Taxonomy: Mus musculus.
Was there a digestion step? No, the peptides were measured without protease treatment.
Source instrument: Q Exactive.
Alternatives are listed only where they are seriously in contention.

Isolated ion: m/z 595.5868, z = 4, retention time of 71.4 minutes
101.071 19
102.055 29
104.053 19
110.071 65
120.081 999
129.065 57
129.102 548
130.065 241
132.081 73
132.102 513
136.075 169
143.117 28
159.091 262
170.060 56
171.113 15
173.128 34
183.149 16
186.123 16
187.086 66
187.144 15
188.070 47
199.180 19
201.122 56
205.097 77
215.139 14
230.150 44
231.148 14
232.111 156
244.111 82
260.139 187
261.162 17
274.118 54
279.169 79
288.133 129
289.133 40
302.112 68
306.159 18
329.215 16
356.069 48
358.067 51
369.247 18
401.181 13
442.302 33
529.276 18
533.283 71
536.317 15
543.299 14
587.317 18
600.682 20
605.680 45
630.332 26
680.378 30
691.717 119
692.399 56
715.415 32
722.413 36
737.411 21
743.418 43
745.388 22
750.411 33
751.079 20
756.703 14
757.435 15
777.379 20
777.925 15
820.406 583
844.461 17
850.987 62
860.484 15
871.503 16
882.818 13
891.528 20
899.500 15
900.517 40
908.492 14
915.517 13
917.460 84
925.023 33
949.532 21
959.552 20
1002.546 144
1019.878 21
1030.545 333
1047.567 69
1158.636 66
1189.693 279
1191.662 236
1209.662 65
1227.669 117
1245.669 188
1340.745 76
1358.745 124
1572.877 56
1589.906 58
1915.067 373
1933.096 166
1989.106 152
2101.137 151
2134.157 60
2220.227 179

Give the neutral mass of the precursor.
2378.318 Da [(m/z − 1.00728) × 4].

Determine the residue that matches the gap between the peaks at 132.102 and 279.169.
Difference 147.067, in line with phenylalanine (F) (residue mass 147.068).

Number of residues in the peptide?
19 residues.

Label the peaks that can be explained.
y1 +L (132.10), y2 +F (279.17), y7 (908.49), b2 +TW (288.13), b4 +VR (543.30), b6 +YN (820.41), b7 +P (917.46), b8 +L (1030.55), b9 +K (1158.64), b10 +S (1245.67), b11 +L (1358.75), b13 +IT (1572.88), b14++ +K (850.99), b15++ +V (900.52), b15+++ (600.68), b16 +D (1915.07), b17 +W (2101.14), b10-H2O (1227.67), b11-H2O (1340.75), b13-H2O++ (777.93), b15-H2O++ (891.53), b16-NH3++ (949.53), a2 (260.14), a8 (1002.55), internal-SL-CO (173.13), internal-IT-CO (187.14), internal-SL (201.12), internal-IT (215.14), internal-TK (230.15), internal-DW-CO (274.12), internal-DW (302.11), internal-LKS (329.22), internal-VDW (401.18), internal-LKSL (442.30), internal-KVDW (529.28), internal-VRYN (533.28), Imm-F (120.08), Imm-Y (136.08), Imm-W (159.09)

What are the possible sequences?
TWVRYNPLKSLITKVDWFL
Match confidence: very high, 99%

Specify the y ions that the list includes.
y1, y2 and y7.

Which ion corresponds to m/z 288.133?
The ion at m/z 288.133 is b2, corresponding to the first 2 residues (TW), charge 1+.